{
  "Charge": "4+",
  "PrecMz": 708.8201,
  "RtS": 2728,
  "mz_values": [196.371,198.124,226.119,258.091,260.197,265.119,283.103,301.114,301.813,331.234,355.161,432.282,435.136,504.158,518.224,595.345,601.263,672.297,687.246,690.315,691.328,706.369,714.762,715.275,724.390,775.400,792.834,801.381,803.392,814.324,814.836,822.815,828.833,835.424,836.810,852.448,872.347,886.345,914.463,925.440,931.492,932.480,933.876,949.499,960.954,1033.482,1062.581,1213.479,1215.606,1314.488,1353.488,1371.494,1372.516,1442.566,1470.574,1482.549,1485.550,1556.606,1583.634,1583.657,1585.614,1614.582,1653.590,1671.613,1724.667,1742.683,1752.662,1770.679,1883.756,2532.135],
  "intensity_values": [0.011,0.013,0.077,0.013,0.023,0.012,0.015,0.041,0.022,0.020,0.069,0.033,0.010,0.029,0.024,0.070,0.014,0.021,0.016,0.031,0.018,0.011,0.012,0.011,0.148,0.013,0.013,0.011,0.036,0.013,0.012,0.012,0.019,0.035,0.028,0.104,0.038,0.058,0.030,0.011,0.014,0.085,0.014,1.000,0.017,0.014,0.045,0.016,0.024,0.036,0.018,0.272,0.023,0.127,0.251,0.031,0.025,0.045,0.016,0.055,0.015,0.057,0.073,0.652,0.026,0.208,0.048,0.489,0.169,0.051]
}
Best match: DGQPC(+57.02)MDHDRSEGEGVLPQEYTALK 0.99
Formula: C117H182N34O44S2
Error: +0.8 ppm
Explained intensity: 72%
Bonds covered: 13 of 24
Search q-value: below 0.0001
Source protein: leucine--tRNA ligase (SMACR_08166, A0A8S8ZKG9)
Protein's organism: Sordaria macrospora
Order not fixed by the main ion series: D1-Q3, P4-E12, L24-K25
Fragment matches:
  198.124 int QP-CO
  226.119 int QP
  258.091 int PC(+57.02)
  260.197 y2
  265.119 int YT
  283.103 b3-H2O
  301.114 b3
  331.234 y3
  355.161 int PQE
  432.282 y4
  504.158 int PC(+57.02)MD
  518.224 int PQEY
  595.345 y5
  714.762 b12²⁺
  724.390 y6
  835.424 y7-NH3
  852.448 y7
  931.492 y8-H2O
  932.480 y8-NH3
  933.876 b17-NH3²⁺
  949.499 y8
  1062.581 y9
  1485.550 b13
  1614.582 b14
  1653.590 b15-H2O
  1671.613 b15
  1742.683 a16
  1752.662 b16-H2O
  1770.679 b16
  1883.756 b17
  2532.135 y22

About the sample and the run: Sample organism: Sordaria macrospora. Proteins were digested with trypsin.